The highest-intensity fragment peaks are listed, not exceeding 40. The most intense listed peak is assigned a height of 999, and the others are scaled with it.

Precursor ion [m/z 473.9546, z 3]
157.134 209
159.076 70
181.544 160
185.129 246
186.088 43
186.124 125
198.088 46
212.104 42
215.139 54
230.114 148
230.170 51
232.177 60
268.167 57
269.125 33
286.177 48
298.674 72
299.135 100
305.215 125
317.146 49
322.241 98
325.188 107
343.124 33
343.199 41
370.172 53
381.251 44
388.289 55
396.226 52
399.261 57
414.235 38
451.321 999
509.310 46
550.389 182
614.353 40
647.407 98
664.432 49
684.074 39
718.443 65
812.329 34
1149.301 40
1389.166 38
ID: IALTQSAANVK(+304.21)
Chance of being right: 98%
Formula: C56[13C]7H111N15[15N]2O19; Explained intensity: 75%; Bonds covered: 6 of 10; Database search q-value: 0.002; Protein match: Homer protein homolog 2 (Homer2, Q9QWW1); Protein's organism: Mus musculus; Precursor neutral mass: 1418.842 Da
Explained peaks:
  451.321 y1
  185.129 b2
  157.134 a2
  550.389 y2
  230.114 int(TQ)
  305.215 whole tag
  325.188 int(LTQ-H2O)
  299.135 int(TQS-H2O)
  647.407 y3-NH3
  159.076 int(SA)
  718.443 y4-NH3
  268.167 int(ALT-H2O)
  399.261 b4
  215.139 int(LT)
  664.432 y3
  317.146 int(TQS)
  286.177 int(ALT)
  509.310 b5-H2O
  381.251 b4-H2O
  186.088 int(AN)
  212.104 int(TQ-H2O)
  343.199 int(LTQ)
  614.353 b6
  414.235 int(ALTQ)

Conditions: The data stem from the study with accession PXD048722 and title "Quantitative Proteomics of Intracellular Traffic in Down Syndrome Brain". The sample was taken from Mus musculus. The sample: strain: Ts65Dn x B6C3F1 offspring; material: cerebral cortex synaptic fraction; extract: Triton-insoluble synaptic fraction. Protein cleavage by trypsin. Spectra were acquired on Orbitrap Fusion.